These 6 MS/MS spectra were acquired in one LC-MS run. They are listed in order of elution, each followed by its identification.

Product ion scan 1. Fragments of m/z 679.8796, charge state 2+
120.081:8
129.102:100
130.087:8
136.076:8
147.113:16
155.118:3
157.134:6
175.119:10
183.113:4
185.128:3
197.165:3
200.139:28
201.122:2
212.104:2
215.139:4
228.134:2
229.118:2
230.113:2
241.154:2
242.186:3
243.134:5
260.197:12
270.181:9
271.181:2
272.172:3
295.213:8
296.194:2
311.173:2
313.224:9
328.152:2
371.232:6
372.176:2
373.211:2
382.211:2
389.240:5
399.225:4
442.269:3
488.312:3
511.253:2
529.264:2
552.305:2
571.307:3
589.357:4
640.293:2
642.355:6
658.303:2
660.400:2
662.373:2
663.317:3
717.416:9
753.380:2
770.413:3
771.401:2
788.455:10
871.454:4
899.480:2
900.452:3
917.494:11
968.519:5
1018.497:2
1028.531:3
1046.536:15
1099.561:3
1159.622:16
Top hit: AKLEEAGATVELK
Confidence: almost certain
Chemical formula: C59H103N15O21
Calculated monoisotopic mass: 1357.7453 Da
Order taken from the database: A1-K2
Peak labels: 129.102 is y1-H2O; 200.139 is b2; 1159.622 is y11; 147.113 is y1; 1046.536 is y10; 260.197 is y2; 917.494 is y9; 788.455 is y8; 313.224 is b3; 717.416 is y7; 130.087 is y1-NH3; 295.213 is b3-H2O; 371.232 is y3-H2O; 243.134 is internal-LE; 389.240 is y3; 215.139 is internal-LE-CO; 589.357 is y5; 183.113 is b2-NH3; 871.454 is b9; 1099.561 is b11; 488.312 is y4; 571.307 is b5; 770.413 is b8; 1028.531 is y10-H2O; 242.186 is y2-H2O; 442.269 is b4; 753.380 is b8-NH3; 899.480 is y9-H2O; 372.176 is internal-LEE; 660.400 is y6; 230.113 is internal-GAT; 212.104 is internal-GAT-H2O; 296.194 is b3-NH3; 201.122 is internal-TV; 229.118 is internal-VE

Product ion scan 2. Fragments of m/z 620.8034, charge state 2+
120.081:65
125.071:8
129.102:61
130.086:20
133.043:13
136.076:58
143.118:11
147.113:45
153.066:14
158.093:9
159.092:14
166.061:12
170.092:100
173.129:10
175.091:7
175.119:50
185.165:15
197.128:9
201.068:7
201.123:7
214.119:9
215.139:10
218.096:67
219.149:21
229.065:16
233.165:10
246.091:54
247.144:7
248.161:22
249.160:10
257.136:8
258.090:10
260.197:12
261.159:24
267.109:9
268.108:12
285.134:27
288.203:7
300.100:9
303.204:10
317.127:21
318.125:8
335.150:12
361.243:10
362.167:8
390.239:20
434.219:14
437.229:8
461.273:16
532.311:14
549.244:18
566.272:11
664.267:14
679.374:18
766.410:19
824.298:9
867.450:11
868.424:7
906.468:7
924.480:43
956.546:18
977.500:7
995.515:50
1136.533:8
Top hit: NMAGTSFAASGVK
Confidence: almost certain
Chemical formula: C52H85N15O18S
Calculated monoisotopic mass: 1239.5918 Da
Order taken from the database: N1-M2, G11-V12
Peak labels: 218.096 is a2; 120.081 is immonium F; 129.102 is y1-H2O; 246.091 is b2; 995.515 is y11; 147.113 is y1; 924.480 is y10; 317.127 is b3; 390.239 is y4; 130.086 is y1-NH3; 766.410 is y8; 679.374 is y7; 229.065 is b2-NH3; 461.273 is y5; 532.311 is y6; 867.450 is y9; 303.204 is y3; 300.100 is b3-NH3; 906.468 is y10-H2O; 977.500 is y11-H2O

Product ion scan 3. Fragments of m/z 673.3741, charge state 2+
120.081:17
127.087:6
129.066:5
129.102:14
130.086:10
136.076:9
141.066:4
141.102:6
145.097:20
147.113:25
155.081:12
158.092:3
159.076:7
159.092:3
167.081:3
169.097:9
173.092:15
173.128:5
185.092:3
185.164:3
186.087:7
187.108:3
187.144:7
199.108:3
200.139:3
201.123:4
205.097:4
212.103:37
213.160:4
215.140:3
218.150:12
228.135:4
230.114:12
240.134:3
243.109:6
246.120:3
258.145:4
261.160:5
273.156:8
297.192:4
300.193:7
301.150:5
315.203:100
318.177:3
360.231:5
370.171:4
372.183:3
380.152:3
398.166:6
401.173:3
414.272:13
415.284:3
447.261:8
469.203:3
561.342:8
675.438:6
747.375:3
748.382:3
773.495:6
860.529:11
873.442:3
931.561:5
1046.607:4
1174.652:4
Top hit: ATGANASVIFVPAK
Confidence: almost certain
Chemical formula: C61H100N16O18
Calculated monoisotopic mass: 1344.7402 Da
Order taken from the database: A1-T2, V8-I9
Peak labels: 315.203 is y3; 212.103 is b3-H2O; 147.113 is y1; 145.097 is a2; 120.081 is immonium F; 173.092 is b2; 129.102 is y1-H2O; 414.272 is y4; 230.114 is b3; 155.081 is b2-H2O; 218.150 is y2; 860.529 is y8; 130.086 is y1-NH3; 169.097 is internal-PA; 561.342 is y5; 273.156 is a4; 447.261 is internal-SVIF; 159.076 is internal-TG; 300.193 is internal-SVI; 186.087 is internal-AN; 141.102 is internal-PA-CO; 773.495 is y7; 243.109 is internal-GAN; 398.166 is b5-NH3; 261.160 is internal-IF; 931.561 is y9; 129.066 is internal-GA; 301.150 is b4; 360.231 is internal-VIF; 141.066 is internal-TG-H2O; 201.123 is y2-NH3; 297.192 is y3-H2O; 258.145 is internal-ASV; 213.160 is internal-VI; 158.092 is internal-AN-CO; 187.108 is internal-SV; 185.164 is internal-VI-CO; 240.134 is internal-ASV-H2O; 200.139 is y2-H2O; 469.203 is b6-NH3

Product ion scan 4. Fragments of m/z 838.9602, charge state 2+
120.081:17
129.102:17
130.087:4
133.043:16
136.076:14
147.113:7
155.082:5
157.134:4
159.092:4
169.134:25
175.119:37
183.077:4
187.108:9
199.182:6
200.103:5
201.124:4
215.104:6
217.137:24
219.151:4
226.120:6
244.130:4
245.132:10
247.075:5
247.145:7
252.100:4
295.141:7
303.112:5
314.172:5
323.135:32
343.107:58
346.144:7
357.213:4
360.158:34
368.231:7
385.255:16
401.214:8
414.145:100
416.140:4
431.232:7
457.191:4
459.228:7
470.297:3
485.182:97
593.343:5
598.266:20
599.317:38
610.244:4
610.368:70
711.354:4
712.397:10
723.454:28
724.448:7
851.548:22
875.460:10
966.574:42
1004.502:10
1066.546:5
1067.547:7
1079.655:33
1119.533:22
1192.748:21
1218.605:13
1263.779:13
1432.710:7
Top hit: [Gln->pyro-Glu]-QAC[Carbamidomethyl]AALIDKLPQPIR
Confidence: almost certain
Chemical formula: C74H125N21O21S
Calculated monoisotopic mass: 1675.9080 Da
Order taken from the database: Q1-A2, P11-Q12, P13-I14
Peak labels: 414.145 is b4; 485.182 is b5; 610.368 is y5; 343.107 is b3; 966.574 is y8; 175.119 is y1; 1079.655 is y9; 723.454 is y6; 851.548 is y7; 1192.748 is y10; 598.266 is b6; 385.255 is y3; 133.043 is immonium C(cam); 1263.779 is y11; 368.231 is y3-NH3; 1067.547 is b10; 226.120 is internal-PQ; 155.082 is a2; 593.343 is y5-NH3; 303.112 is internal-AC[Carbamidomethyl]A; 357.213 is internal-IDK; 183.077 is b2; 711.354 is b7; 244.130 is internal-DK; 470.297 is internal-LIDK

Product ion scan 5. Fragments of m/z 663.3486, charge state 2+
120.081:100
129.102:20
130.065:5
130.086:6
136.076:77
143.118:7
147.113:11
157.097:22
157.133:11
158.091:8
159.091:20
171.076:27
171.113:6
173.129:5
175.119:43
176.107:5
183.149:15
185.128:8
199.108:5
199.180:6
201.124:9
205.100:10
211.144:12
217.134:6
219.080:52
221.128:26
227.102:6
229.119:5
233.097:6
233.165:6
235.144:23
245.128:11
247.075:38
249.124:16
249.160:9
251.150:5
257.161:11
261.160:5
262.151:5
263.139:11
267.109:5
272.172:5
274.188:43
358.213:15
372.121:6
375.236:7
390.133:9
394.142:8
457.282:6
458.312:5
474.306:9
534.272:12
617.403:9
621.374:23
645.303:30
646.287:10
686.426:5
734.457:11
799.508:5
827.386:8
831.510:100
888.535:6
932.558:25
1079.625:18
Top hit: DMFTPLFVISR
Confidence: almost certain
Chemical formula: C62H96N14O16S
Calculated monoisotopic mass: 1324.6849 Da
Order taken from the database: D1-M2
Peak labels: 831.510 is y7; 120.081 is immonium F; 219.080 is a2; 175.119 is y1; 247.075 is b2; 221.128 is internal-FT-CO; 932.558 is y8; 621.374 is y5; 1079.625 is y9; 249.124 is internal-FT; 358.213 is y3-NH3; 183.149 is internal-PL-CO; 211.144 is internal-PL; 245.128 is y2-NH3; 734.457 is y6; 474.306 is y4; 201.124 is internal-IS; 158.091 is y1-NH3; 394.142 is b3; 375.236 is y3; 233.165 is internal-LF-CO; 457.282 is y4-NH3; 171.113 is internal-TP-CO; 199.108 is internal-TP; 262.151 is y2; 173.129 is internal-IS-CO; 261.160 is internal-LF

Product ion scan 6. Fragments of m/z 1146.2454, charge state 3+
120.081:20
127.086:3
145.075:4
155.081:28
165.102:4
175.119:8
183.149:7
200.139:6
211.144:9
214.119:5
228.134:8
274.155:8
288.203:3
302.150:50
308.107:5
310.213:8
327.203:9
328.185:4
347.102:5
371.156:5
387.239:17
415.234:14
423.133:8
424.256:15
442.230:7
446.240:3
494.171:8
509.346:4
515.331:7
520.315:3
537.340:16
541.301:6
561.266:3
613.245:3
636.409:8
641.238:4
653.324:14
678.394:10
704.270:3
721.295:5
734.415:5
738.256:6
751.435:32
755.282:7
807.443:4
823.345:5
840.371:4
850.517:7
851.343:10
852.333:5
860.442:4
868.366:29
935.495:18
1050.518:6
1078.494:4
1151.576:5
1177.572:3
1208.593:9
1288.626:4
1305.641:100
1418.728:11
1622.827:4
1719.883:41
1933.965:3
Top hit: FC[Carbamidomethyl]DAFNIPIVNLVDVPGFLPGTDQEYGGIIR
Confidence: almost certain
Chemical formula: C158H238N38O46S
Calculated monoisotopic mass: 3435.7173 Da
Order taken from the database: F1-C2, P8-I9, N11-V13, D14-V15, G17-F18, G27-I29
Peak labels: 1305.641 is y12; 302.150 is internal-PGF; 1719.883 is y16; 868.366 is b7; 155.081 is internal-PG; 120.081 is immonium F; 935.495 is y8; 537.340 is internal-PIVNL; 424.256 is internal-PIVN; 415.234 is internal-PGFL; 653.324 is y12 2+; 1418.728 is y13; 851.343 is b7-NH3; 678.394 is y6; 211.144 is internal-IP; 327.203 is internal-IVN; 1208.593 is y11; 494.171 is b4; 423.133 is b3; 310.213 is internal-PIV; 228.134 is internal-NI; 175.119 is y1; 636.409 is internal-PIVNLV; 755.282 is b6; 442.230 is internal-NLVD; 515.331 is y5; 183.149 is internal-IP-CO; 200.139 is internal-NI-CO; 738.256 is b6-NH3; 1050.518 is y9; 308.107 is b2; 371.156 is internal-PGTD; 347.102 is internal-C[Carbamidomethyl]DA; 214.119 is internal-VN; 1151.576 is y10; 860.442 is y16 2+; 641.238 is b5; 1288.626 is y12-NH3; 1622.827 is y15; 840.371 is a7; 807.443 is y7; 1078.494 is b9; 328.185 is internal-LVD; 1933.965 is y18; 1177.572 is b10; 288.203 is y2; 613.245 is a5; 446.240 is internal-AFNI; 127.086 is internal-PG-CO

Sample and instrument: enzyme=trypsin. Mass spectrometer Q Exactive HF, fragmentation HCD.